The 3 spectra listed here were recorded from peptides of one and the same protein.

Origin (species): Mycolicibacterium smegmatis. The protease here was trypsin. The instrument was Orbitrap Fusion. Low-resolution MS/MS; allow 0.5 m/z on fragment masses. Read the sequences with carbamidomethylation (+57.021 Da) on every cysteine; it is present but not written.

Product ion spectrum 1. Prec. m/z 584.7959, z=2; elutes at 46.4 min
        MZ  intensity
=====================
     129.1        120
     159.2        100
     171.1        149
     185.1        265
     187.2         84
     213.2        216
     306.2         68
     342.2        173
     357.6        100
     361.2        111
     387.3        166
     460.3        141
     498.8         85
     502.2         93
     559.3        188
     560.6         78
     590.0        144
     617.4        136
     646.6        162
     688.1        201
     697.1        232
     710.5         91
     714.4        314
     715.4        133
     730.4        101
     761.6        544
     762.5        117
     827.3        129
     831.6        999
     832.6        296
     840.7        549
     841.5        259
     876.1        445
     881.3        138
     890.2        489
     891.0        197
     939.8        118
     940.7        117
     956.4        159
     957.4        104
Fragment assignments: y3 = 387.3; y4 = 502.2; y5 = 617.4; y6 = 714.4; y6²⁺ = 357.6; y7 = 827.3; y8 = 956.4; b2 = 213.2; b3 = 342.2; a2 = 185.1; y6 13C = 715.4; y8 13C = 957.4
What it could be:
  LVELPDDPDR: 99%

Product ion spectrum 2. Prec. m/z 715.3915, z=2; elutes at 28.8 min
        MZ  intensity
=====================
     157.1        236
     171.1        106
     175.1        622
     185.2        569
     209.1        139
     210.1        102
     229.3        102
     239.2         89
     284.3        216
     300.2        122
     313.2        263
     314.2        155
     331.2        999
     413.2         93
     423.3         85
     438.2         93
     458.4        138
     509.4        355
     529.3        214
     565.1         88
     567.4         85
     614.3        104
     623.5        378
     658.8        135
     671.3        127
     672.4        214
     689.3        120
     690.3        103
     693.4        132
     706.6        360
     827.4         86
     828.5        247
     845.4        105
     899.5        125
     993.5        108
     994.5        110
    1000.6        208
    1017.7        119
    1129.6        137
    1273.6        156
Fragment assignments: y1 = 175.1; y2 = 331.2; y6 = 689.3; y8 = 845.4; y8²⁺ = 423.3; y10 = 1017.7; y10²⁺ = 509.4; y12²⁺ = 623.5; y13²⁺ = 658.8; b2 = 185.2; b3 = 284.3; b4 = 413.2; y2-H2O = 313.2; y4-H2O = 529.3; y6-H2O = 671.3; y6-NH3 = 672.4; y8-H2O = 827.4; y8-NH3 = 828.5; y9-NH3 = 899.5; y10-NH3 = 1000.6; y11-NH3 = 1129.6; b6-H2O = 567.4; a2 or y1-H2O = 157.1; precursor-H2O²⁺ = 706.6
What it could be:
  IAVETAGVAATDRR: 99%

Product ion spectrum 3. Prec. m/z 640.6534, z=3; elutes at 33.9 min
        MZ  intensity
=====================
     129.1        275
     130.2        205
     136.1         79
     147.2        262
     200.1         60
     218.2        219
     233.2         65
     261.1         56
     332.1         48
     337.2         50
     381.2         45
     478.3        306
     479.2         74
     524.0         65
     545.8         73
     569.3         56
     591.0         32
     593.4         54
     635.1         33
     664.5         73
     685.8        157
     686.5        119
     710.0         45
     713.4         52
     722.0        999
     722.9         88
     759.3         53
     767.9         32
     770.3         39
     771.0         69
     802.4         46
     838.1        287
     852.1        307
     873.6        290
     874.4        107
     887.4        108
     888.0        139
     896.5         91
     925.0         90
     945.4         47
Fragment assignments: y1 = 147.2; y2 = 218.2; y3 = 381.2; y4 = 478.3; y5 = 593.4; y9²⁺ = 524.0; y15²⁺ = 896.5; y16²⁺ = 925.0; b2 = 129.1; b7 = 759.3; b9 = 945.4; b12²⁺ = 664.5; b13²⁺ = 722.0; b14²⁺ = 770.3; b15²⁺ = 852.1; y2-H2O = 200.1; b16²⁺ or y15-H2O²⁺ = 887.4; immonium Y = 136.1; y4 13C = 479.2
What it could be:
  AGETERDDALIRDPYAK: 99%

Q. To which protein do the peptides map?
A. Putative S-adenosyl-L-methionine-dependent methyltransferase MSMEG_0095/MSMEI_0092 (MSMEG_0095, A0QNM2).

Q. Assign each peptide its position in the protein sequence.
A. AGETERDDALIRDPYAK (29-45), IAVETAGVAATDRR (216-229), LVELPDDPDR (290-299).

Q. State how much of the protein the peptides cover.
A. Coverage by residue: 41 of 311 (13%).